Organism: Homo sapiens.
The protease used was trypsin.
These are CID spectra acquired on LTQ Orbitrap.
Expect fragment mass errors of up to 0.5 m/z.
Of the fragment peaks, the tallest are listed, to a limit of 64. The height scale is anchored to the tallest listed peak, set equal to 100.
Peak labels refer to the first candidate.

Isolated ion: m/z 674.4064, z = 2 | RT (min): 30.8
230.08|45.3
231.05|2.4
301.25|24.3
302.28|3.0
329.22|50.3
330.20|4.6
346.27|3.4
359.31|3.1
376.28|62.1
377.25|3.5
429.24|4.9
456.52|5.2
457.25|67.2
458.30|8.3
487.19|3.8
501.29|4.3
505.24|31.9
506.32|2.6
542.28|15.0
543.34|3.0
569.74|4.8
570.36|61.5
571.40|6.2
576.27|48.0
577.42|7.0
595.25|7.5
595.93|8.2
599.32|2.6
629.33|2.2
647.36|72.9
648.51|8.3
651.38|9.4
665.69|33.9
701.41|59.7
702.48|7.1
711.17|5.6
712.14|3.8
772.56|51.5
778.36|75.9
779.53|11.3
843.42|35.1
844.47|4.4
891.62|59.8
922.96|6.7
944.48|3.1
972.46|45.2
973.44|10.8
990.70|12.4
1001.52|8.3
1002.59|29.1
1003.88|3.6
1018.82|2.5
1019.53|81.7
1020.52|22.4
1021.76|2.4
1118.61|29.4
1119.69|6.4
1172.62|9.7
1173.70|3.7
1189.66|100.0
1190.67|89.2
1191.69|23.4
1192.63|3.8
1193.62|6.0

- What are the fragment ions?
  301.25 a1 | 329.22 b1 | 359.31 y1-NH3 | 376.28 y1 | 377.25 y1 13C | 429.24 a2 | 457.25 b2 | 458.30 b2 13C | 487.19 y2-H2O | 501.29 y7-H2O++ | 505.24 y2 | 506.32 y2 13C | 542.28 a3 | 570.36 b3 | 571.40 b3 13C | 576.27 y3 | 577.42 y3 13C | 629.33 y4-H2O | 647.36 y4 | 648.51 y4 13C | 665.69 parent-H2O++ | 701.41 b4 | 702.48 b4 13C | 772.56 b5 | 778.36 y5 | 779.53 y5 13C | 843.42 b6 | 844.47 b6 13C | 891.62 y6 | 944.48 a7 | 972.46 b7 | 973.44 b7 13C | 1001.52 y7-H2O | 1002.59 y7-NH3 | 1019.53 y7 | 1020.52 y7 13C

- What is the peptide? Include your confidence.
  [TMT6plex]-VQLMAAEK[TMT6plex]
Posterior probability: 99%
Also possible: none